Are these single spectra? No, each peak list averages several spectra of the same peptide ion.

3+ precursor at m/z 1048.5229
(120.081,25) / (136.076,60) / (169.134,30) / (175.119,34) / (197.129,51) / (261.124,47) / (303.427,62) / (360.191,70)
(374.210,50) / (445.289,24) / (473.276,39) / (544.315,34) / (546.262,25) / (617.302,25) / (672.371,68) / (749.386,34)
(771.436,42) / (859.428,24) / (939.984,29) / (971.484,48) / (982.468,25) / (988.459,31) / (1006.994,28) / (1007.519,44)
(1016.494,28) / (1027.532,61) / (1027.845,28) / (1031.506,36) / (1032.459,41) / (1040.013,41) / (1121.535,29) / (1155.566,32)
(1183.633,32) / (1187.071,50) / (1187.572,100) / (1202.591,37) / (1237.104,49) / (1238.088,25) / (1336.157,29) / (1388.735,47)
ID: VPYIAQVMNDAPAVASTDYM[Oxidation]KLFAEQVR (90%)
Molecular formula: C140H219N35O43S2 | Matched intensity: 58% | Bond coverage: 12 of 27 | Source protein: Pyruvate dehydrogenase E1 component (aceE, P0AFG8) | Protein's organism: Escherichia coli | Stretches of unproven order: V1-P2, P12-L22, F23-V27
Annotated peaks: [(1187.572, "y21++ iso1"), (360.191, "b3"), (672.371, "b6"), (136.076, "Y immonium"), (197.129, "b2"), (374.210, "internal PYI"), (1187.071, "y21++"), (971.484, "y17++"), (261.124, "internal PY"), (771.436, "b7"), (473.276, "b4"), (1202.591, "b11"), (544.315, "b5"), (749.386, "y6"), (175.119, "y1"), (169.134, "a2"), (1121.535, "y20++"), (1336.157, "y24++"), (1016.494, "b9"), (1006.994, "y18++"), (120.081, "F immonium")]

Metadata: Biological source: Escherichia coli. Fragment ions were generated by HCD.